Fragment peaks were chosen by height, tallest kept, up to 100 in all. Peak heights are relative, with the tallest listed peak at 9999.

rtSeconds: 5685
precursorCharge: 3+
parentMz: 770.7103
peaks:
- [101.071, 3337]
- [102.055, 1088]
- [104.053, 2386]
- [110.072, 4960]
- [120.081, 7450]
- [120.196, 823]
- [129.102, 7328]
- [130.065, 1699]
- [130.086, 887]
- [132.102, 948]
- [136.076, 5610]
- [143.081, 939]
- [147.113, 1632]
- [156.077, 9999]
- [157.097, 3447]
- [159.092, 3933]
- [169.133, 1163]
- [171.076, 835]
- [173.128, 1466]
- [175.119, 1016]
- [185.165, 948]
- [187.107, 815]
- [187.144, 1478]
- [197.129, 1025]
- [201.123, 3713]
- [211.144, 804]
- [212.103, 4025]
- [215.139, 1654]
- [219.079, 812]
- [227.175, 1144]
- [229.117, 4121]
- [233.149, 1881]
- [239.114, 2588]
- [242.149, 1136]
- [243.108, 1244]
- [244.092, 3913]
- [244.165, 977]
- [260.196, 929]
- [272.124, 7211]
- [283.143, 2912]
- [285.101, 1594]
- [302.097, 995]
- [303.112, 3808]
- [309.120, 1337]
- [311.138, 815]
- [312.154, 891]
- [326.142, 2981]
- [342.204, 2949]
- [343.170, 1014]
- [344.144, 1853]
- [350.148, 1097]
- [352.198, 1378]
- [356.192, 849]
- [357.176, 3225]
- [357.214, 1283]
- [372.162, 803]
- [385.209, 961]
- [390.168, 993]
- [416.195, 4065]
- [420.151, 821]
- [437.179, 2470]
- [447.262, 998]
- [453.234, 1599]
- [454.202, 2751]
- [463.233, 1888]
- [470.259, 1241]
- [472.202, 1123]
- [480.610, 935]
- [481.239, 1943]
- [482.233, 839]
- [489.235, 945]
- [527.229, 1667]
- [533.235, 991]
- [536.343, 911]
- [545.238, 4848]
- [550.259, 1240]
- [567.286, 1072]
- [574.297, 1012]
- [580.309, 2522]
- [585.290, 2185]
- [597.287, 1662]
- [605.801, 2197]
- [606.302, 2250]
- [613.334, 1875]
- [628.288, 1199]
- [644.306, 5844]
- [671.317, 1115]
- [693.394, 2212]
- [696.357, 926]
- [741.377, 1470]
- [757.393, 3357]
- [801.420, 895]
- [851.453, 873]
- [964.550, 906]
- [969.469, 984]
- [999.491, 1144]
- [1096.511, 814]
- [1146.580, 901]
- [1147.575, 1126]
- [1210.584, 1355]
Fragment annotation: 156.077 -> y1 +H | 303.112 -> y2 +M(+15.99) | 416.195 -> y3 +L | 545.238 -> y4 +E | 644.306 -> y5 +V | 757.393 -> y6 +L | 999.491 -> y8 +NQ | 1210.584 -> y10 +PN | 605.801 -> y10 2+ | 671.317 -> y11 2+ +M | 157.097 -> b2 +GV | 272.124 -> b3 +D | 385.209 -> b4 +L | 628.288 -> b6 +DQ | 741.377 -> b7 +L | 239.114 -> y2-CH4SO | 285.101 -> y2-H2O | 352.198 -> y3-CH4SO | 481.239 -> y4-CH4SO | 527.229 -> y4-H2O | 580.309 -> y5-CH4SO | 693.394 -> y6-CH4SO | 1096.511 -> y9-NH3 | 597.287 -> y10-NH3 2+ | 129.102 -> a2 | 357.214 -> a4 | 342.204 -> LLD internal | 344.144 -> DLD internal | 356.192 -> NQL internal | 357.176 -> LDQ internal | 390.168 -> ELM(+15.99) internal | 454.202 -> PNNQ internal | 470.259 -> LDQL internal | 472.202 -> DLDQ internal | 489.235 -> VELM(+15.99) internal | 567.286 -> PNNQL internal | 101.071 -> immonium Q | 102.055 -> immonium E | 104.053 -> immonium M | 110.072 -> immonium H | 606.302 -> y10 2+ isotope
Peptide call: GVDLDQLLDMPNNQLVELM(+15.99)H
Confidence: very high, 99%
PTMs: oxidation on M19
Molecular formula: C98H160N26O34S2
Monoisotopic mass: 2309.1032 Da
Error: +2.6 ppm
Intensity explained: 53%
Bonds covered: 14 of 19
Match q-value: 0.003
Precursor neutral mass: 2309.109 Da
Termini: one end was not made by the enzyme

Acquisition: The origin of the sample is Drosophila melanogaster. Proteolysis: trypsin. Fragmentation by HCD; spectra measured on Q Exactive.